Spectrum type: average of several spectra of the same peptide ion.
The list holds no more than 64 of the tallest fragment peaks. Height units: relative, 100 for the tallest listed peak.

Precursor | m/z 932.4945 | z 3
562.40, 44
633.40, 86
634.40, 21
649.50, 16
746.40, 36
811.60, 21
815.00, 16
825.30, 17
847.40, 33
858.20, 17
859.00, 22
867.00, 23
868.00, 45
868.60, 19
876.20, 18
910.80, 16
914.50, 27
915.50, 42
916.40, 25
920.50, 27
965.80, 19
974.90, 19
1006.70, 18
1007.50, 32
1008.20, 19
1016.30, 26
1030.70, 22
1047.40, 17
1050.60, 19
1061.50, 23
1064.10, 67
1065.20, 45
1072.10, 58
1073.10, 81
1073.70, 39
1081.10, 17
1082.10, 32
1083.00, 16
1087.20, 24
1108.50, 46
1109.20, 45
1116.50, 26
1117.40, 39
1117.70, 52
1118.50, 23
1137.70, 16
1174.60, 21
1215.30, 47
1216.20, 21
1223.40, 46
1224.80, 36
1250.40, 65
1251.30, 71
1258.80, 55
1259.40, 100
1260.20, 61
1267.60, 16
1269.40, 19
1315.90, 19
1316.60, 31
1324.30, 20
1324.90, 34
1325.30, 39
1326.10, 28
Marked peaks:
562.40  y5
633.40  y6
746.40  y7
847.40  y8
1061.50  y10
1030.70  y19++
1087.20  y20++
1259.40  y24++
1324.90  y25++
1269.40  b11
811.60  b15++
868.00  b16++
974.90  b18++
1082.10  b20++
1117.70  b21++
859.00  b16-H2O++
1174.60  y11 or b22++
634.40  y6 isotope
Sequence: M(+15.99)MACAVIFETRPALALITTIANVAMK
Conf.: more likely than not
Next best: MM(+15.99)ACAVIFETRPALALITTIANVAMK, less likely
From protein: Vitellogenin-2 (VTG2, P02845) | Protein's organism: Gallus gallus

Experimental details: organism=Gallus gallus. Fragmentation: CID. Fragments were measured at unit resolution, so match them within 0.5 m/z.